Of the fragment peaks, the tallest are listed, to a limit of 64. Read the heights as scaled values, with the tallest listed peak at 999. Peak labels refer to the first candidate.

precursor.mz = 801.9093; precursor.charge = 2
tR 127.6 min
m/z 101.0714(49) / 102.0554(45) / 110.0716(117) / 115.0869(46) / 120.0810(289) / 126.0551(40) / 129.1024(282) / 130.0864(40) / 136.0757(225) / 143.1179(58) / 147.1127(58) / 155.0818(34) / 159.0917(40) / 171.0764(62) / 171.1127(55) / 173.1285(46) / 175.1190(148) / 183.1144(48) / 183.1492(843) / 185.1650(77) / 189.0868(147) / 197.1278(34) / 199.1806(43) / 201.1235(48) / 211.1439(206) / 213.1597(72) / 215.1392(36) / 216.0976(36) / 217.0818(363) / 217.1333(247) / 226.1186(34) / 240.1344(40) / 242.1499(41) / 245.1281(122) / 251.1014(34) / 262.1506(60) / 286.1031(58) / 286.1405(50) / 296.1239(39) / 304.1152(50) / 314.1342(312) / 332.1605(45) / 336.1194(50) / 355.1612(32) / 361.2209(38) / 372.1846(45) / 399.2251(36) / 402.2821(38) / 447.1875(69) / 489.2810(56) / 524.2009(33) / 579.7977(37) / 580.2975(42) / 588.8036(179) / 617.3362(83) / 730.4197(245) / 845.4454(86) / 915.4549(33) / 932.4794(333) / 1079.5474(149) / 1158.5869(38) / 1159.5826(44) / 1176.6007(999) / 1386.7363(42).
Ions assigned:
175.12 → y1
262.15 → y2
361.22 → y3
489.28 → y4
617.34 → y5
730.42 → y6
845.45 → y7
932.48 → y8
1079.55 → y9
1176.60 → y10
588.80 → y10^2
1386.74 → y12
217.08 → b2
314.13 → b3
915.45 → y8-17
1158.59 → y10-18
1159.58 → y10-17
579.80 → y10-18^2
296.12 → b3-18
189.09 → a2
286.14 → a3
183.15 → internal PI-28
211.14 → internal PI
217.13 → internal PF-28
242.15 → internal LQ
245.13 → internal PF
332.16 → internal PFS
447.19 → internal PFSD
101.07 → imm. Q
102.06 → imm. E
120.08 → imm. F
580.30 → y10-18^2 isotope
Candidate peptides:
1) SEPIPFSDLQQVSR (0.99)
Mass error: -0.6 ppm
Protein: Ragulator complex protein LAMTOR1 (LAMTOR1, Q6IAA8)
Residues: 121-134
Organism: Homo sapiens

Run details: Species of origin: Homo sapiens. Experimental condition: material: peripheral blood mononuclear cells; treatment: inflammatory stimulation plus dexamethasone; extract: cytoplasmic proteins. Spectra were acquired by HCD fragmentation.